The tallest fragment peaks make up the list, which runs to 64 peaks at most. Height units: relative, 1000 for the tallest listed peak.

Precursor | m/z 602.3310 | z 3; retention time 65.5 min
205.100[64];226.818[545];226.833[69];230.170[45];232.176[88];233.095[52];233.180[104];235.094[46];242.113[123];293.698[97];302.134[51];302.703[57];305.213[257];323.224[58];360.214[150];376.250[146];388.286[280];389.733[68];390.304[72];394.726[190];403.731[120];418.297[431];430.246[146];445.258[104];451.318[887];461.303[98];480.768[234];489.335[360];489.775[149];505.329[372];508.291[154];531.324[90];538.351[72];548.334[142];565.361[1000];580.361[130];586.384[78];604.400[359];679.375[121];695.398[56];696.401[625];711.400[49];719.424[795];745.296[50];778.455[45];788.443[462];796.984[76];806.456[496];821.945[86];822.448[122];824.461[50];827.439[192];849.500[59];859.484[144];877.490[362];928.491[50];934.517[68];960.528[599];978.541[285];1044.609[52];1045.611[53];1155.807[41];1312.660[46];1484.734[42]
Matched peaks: 451.318 (y1), 565.361 (y2), 696.401 (y3), 827.439 (y4), 928.491 (y5), 418.297 (b1), 505.329 (b2), 604.400 (b3), 719.424 (b4), 806.456 (b5), 877.490 (b6), 978.541 (b7), 548.334 (y2-NH3), 679.375 (y3-NH3), 586.384 (b3-H2O), 788.443 (b5-H2O), 859.484 (b6-H2O), 960.528 (b7-H2O), 390.304 (a1), 778.455 (a5), 849.500 (a6), 205.100 (internal-TM-CO), 233.095 (internal-TM), 302.134 (internal-SVD), 305.213 (cleaved tag)
Proposed sequence: (tmtpro)-ISVDSATMMNK(tmtpro) [very high]
Molecular formula: C64[13C]14H135N15[15N]4O24S2 | Precursor mass error: -0.5 ppm | Precursor neutral mass: 1803.971 Da | Residues the ladder does not order: none

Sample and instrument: Cleavage enzyme: trypsin. Run on Orbitrap Fusion Lumos.